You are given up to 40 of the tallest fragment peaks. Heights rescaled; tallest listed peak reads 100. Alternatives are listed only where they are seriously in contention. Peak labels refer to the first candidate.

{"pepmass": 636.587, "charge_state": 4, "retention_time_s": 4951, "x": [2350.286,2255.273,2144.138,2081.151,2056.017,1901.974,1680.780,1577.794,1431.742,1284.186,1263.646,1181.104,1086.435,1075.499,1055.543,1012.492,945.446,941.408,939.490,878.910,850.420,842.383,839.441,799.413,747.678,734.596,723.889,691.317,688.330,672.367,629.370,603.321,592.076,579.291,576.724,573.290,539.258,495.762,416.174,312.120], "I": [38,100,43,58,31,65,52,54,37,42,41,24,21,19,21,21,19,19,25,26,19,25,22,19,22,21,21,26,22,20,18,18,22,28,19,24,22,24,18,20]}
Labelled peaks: 672.367 is y18^3; 850.420 is b9-17; 1012.492 is b19-18^2; 1577.794 is y13; 1901.974 is y17; 2144.138 is y19
Proposed peptides:
- IASQELGPAVDKDKEALM[Oxidation]EEILK [60%]
- another sequence or form [40%]

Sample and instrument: The sample material stems from Homo sapiens. The sample: material: esophageal biopsy. Protease: trypsin. The peptides were measured on timsTOF Pro 2.